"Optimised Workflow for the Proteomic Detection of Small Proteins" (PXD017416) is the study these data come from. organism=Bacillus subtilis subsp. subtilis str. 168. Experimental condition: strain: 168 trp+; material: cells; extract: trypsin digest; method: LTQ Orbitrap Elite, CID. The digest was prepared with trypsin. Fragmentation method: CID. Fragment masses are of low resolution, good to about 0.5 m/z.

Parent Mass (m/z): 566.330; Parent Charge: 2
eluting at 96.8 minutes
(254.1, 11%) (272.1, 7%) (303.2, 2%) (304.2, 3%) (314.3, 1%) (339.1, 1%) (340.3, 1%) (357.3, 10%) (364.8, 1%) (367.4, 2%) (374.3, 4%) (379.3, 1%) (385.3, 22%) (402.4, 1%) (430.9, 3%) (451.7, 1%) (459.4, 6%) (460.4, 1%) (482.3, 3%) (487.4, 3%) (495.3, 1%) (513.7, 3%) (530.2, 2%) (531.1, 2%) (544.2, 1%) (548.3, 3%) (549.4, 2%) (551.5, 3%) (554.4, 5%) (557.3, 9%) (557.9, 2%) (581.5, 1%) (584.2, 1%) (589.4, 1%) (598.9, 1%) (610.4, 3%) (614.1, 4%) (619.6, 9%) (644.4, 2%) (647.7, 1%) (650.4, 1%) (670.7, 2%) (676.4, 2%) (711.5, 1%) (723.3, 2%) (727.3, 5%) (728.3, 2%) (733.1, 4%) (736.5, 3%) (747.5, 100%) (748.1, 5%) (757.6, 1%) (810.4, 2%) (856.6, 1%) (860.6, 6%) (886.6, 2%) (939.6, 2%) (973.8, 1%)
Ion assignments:
551.5 y4
747.5 y6
374.3 y6²⁺
860.6 y7
430.9 y7²⁺
487.4 y8²⁺
531.1 y9²⁺
272.1 b3
385.3 b4
482.3 b5
254.1 b3-H2O
357.3 a4
557.3 precursor-H2O²⁺
Leading candidate: ASLLPVFQTR (99%)
Modified residues: none
Formula: C52H86N14O14
Monoisotopic mass: 1130.6448 Da
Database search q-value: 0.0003
Species: Bacillus subtilis